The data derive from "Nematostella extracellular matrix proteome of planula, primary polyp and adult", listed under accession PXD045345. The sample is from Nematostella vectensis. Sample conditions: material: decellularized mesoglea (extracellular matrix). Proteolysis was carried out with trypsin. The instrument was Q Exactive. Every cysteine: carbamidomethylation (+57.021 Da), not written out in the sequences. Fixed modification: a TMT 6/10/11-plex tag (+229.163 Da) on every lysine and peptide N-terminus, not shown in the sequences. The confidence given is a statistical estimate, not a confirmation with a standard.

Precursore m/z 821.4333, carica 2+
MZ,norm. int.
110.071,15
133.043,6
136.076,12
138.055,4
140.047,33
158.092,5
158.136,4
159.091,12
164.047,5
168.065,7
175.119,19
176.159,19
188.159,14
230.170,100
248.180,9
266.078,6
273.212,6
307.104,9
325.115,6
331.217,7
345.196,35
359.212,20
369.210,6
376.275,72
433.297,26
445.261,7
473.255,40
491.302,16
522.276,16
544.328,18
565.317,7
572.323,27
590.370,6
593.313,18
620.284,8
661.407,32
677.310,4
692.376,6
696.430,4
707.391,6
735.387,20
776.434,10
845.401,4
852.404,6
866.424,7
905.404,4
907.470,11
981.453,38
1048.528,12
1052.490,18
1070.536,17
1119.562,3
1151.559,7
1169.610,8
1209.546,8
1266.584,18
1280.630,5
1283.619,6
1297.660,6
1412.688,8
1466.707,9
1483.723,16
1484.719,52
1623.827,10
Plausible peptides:
#1 DQVYMDAVDK 0.99
Modifications: only the fixed ones
Elemental formula: C66[13C]8H118N14[15N]2O23S
Error: +2.1 ppm
Bond coverage: 9 of 9
Source protein: Beta-galactosidase (NEMVEDRAFT_v1g161675, A7RQV8)
Taxon: Nematostella vectensis
Observed mass: 1640.852 Da
Order taken from the database: none
Marked peaks:
230.170  cleaved tag
376.275  y_1
473.255  b_2
981.453  b_6
345.196  b_1
661.407  y_4
572.323  b_3
735.387  b_4
544.328  a_3
1052.490  b_7
1266.584  b_9
1070.536  y_7
491.302  y_2
136.076  immonium Y
907.470  y_6
776.434  y_5
1169.610  y_8
1151.559  b_8
866.424  b_5
445.261  a_2
590.370  y_3
1297.660  y_9
707.391  a_4
1280.630  y_9-NH3